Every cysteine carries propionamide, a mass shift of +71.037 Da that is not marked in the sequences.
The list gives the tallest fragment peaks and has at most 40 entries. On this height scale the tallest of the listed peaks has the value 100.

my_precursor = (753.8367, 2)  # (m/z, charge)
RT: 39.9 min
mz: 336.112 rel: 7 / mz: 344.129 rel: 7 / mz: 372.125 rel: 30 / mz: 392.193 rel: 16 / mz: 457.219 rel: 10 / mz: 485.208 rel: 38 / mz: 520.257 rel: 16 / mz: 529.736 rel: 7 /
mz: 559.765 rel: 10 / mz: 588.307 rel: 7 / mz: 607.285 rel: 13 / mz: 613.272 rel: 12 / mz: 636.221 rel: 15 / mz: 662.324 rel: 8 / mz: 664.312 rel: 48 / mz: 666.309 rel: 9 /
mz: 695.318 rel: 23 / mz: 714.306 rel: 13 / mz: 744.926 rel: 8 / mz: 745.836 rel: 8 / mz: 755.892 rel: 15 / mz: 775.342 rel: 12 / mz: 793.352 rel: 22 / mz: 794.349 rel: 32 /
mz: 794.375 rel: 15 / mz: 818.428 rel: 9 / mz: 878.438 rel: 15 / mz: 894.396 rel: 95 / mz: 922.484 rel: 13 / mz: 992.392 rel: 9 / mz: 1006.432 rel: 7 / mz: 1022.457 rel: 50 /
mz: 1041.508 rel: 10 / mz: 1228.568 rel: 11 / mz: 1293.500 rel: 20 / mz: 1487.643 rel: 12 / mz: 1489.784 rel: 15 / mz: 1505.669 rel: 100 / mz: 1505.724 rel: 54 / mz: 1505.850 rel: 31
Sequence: (pyro)-QEMLQTEGSQCAK
Confidence in the match: 99%
Modifications: cyclisation to pyroglutamate on the N-terminus; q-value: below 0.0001; Protein match: V-type proton ATPase subunit H (ATP6V1H, Q9UI12); Precursor neutral mass: 1505.659 Da
Assignments: {"894.40": "y8", "1022.46": "y9", "664.31": "y6", "485.21": "b4", "372.13": "b3", "793.35": "y7", "520.26": "y4", "392.19": "y3", "714.31": "b6", "607.29": "y5", "613.27": "b5", "775.34": "y7-H2O", "559.77": "y10-NH3++", "344.13": "a3"}

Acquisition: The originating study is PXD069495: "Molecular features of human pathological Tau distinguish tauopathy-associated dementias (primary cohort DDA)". Organism of origin: Homo sapiens. The sample: material: cerebral cortex; clinical group: Alzheimer disease; extract: sarkosyl-insoluble fraction. The proteins were cleaved with trypsin. MS used: timsTOF Pro.